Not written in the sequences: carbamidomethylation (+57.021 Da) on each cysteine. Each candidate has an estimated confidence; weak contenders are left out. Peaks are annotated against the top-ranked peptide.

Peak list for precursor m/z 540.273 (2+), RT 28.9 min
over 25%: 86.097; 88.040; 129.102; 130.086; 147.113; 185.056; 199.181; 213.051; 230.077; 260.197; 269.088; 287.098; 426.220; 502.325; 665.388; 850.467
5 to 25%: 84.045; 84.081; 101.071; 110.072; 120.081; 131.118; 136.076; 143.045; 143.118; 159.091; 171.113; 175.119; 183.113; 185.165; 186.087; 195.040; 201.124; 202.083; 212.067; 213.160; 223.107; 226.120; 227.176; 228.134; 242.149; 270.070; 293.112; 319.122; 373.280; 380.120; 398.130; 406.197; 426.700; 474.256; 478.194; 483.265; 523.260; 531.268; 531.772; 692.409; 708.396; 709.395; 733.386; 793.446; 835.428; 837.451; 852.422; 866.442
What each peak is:
imm. E-H2O: 84.05
imm. K-NH3: 84.08
imm. L/I: 86.10
a1: 88.04
imm. Q: 101.07
y1-H2O: 129.10
y1-NH3: 130.09
imm. Y: 136.08
y1: 147.11
internal GQ: 186.09
internal II-CO: 199.18
a2: 202.08
b2-H2O: 212.07
b2-NH3: 213.05
internal II: 227.18
b2: 230.08
y2: 260.20
b3-H2O: 269.09
b3-NH3: 270.07
b3: 287.10
internal YE: 293.11
y3: 373.28
b4-NH3: 398.13
internal YEI: 406.20
internal GQYE: 478.19
y4: 502.33
parent-H2O++: 531.27
parent-H2O++ isotope: 531.77
y5: 665.39
y6: 793.45
y7: 850.47
Top candidate: DNGQYEIIK
Chance of being right: 0.99
Runners-up: n/a
Elemental formula: C47H74N12O17 | Theoretical neutral mass: 1078.5295 Da | Share of listed intensity explained: 67% | Bonds covered: 7 of 8 | Protein match: glutamate dehydrogenase [NAD(P)(+)] (PSYICH_LOCUS13718, A0A9P0D849) | Location: 122-130 | Measured neutral mass: 1078.531 Da

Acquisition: Biological source: Psylliodes chrysocephalus. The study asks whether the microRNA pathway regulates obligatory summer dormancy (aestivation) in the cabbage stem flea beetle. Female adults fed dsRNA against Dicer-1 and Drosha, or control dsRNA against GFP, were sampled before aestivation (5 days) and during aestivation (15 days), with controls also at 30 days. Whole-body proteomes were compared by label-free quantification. Protein digestion was performed with trypsin. Instrument: Q Exactive, HCD.